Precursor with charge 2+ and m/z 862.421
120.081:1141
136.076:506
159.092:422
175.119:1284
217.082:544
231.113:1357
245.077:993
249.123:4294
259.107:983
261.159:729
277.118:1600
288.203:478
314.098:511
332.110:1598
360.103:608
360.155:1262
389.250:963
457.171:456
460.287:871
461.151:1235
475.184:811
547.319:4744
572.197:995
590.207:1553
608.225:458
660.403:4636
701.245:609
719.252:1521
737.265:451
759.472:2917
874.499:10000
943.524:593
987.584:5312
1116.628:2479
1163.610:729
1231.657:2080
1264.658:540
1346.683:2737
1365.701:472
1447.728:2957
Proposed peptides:
1. EFTDDEIDVISATLR, very strong
Calculated mass: 1722.8312 Da
Explained intensity: 89%
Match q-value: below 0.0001
Protein match: Transcriptional regulator, LuxR family (Pden_0786, A1B054)
Taxon: Paracoccus denitrificans
Residues whose order the peaks leave open: E1-F2
Peak annotations:
120.081	imm. F
175.119	y1
217.082	int. TD
245.077	int. DE
249.123	a2
259.107	b2-H2O
277.118	b2
288.203	y2
314.098	int. TDD-H2O
332.110	int. TDD
360.103	int. DDE
360.155	b3-H2O
389.250	y3
460.287	y4
461.151	int. TDDE
475.184	b4-H2O
547.319	y5
590.207	b5-H2O
608.225	b5
660.403	y6
719.252	b6-H2O
737.265	b6
759.472	y7
874.499	y8
987.584	y9
1116.628	y10
1231.657	y11
1346.683	y12
1447.728	y13

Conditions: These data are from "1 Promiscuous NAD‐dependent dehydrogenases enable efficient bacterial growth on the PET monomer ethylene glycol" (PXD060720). Sample from Paracoccus denitrificans SD1. Conditions of this sample: material: cells. Digested with trypsin. Fragment spectra were generated by HCD and measured on Orbitrap Exploris 480.